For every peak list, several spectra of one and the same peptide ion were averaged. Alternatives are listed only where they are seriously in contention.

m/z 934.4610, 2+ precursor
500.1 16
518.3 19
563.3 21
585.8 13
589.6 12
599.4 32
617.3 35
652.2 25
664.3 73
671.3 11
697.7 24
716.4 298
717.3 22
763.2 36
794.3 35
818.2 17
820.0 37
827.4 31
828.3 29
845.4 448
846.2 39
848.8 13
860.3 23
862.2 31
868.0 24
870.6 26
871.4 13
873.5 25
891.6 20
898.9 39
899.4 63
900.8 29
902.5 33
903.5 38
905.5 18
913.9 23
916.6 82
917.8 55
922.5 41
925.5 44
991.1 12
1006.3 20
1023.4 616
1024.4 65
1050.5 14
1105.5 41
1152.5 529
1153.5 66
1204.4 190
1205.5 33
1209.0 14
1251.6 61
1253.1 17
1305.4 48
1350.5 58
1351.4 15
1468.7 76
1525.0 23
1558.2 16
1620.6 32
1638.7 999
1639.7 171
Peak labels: y5 (563.3); b5-H2O (599.4); b5 (617.3); y6 (664.3); b6 (716.4); b6 iso1 (717.3); y7 (763.2); b7-H2O (827.4); b7 (845.4); y9 (1023.4); y9 iso1 (1024.4); b9 (1105.5); y10 (1152.5); y10 iso1 (1153.5); b10 (1204.4); b10 iso1 (1205.5); y11 (1251.6); b11 (1305.4); y12 (1350.5); y12 iso1 (1351.4); b12 (1468.7); b14-H2O (1620.6); b14 (1638.7); b14 iso1 (1639.7)
Likeliest peptide: EM[Oxidation]LQVVEPYVTYGIPN
Estimated probability: 99%
Close rivals: nothing close
Mods: oxidation on M2; Chemical formula: C85H130N18O27S; Share of listed intensity explained: 79%; Backbone bonds with an ion: 9 of 15; Stretches of unproven order: E1-Q4, P8-Y9, G13-I14, P15-N16

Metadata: In terms of species, the sample is from Schizosaccharomyces pombe. Fragmentation was carried out by CID. Expect fragment mass errors of up to 0.5 m/z.